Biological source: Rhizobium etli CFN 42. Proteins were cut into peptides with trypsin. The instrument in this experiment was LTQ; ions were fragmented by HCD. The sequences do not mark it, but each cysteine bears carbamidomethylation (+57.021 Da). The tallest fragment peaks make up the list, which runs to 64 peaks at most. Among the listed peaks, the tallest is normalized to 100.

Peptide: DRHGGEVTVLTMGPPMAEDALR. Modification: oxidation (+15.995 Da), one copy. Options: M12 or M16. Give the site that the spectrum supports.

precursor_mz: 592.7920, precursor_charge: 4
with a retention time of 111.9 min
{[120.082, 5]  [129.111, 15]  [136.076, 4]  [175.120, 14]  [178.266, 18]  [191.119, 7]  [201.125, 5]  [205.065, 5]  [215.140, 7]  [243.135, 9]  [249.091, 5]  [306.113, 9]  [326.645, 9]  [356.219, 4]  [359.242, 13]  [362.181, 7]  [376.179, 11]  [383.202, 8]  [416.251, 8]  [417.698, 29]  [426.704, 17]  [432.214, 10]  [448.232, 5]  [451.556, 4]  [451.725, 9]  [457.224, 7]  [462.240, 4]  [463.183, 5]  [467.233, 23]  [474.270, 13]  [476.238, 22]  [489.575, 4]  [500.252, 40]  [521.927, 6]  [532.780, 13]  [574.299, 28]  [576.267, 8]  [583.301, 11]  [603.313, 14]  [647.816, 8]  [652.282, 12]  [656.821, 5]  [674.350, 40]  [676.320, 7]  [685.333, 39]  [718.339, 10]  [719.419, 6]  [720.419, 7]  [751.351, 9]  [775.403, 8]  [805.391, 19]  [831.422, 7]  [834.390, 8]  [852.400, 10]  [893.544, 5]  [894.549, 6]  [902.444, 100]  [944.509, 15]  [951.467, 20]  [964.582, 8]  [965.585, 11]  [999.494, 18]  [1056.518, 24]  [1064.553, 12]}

The modification is on M12: DRHGGEVTVLTM[Oxidation]GPPMAEDALR. The ion evidence from y9++ at 500.252, b13++ at 685.333 and y8 at 902.444 matches a modified M12 and not a modification on M16.

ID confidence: 99%
Assigned peaks: y1 175.120, int(VT) 201.125, int(M[Oxidation]G) 205.065, int(LT) 215.140, int(TM[Oxidation]) 249.091, int(TM[Oxidation]G) 306.113, b6++ 326.645, y3 359.242, b7++ 376.179, b8-H2O++ 417.698, b8++ 426.704, y8++ 451.725, b13+++ 457.224, b9-H2O++ 467.233, y4 474.270, b9++ 476.238, b14+++ 489.575, y9++ 500.252, b15+++ 521.927, b10++ 532.780, b11-H2O++ 574.299, b11++ 583.301, y5 603.313, b12-H2O++ 647.816, b6 652.282, b12++ 656.821, y6 674.350, b13++ 685.333, b7 751.351, y7 805.391, b8-H2O 834.390, b8 852.400, y8 902.444, b9 951.467, y9 999.494, y10 1056.518, b10 1064.553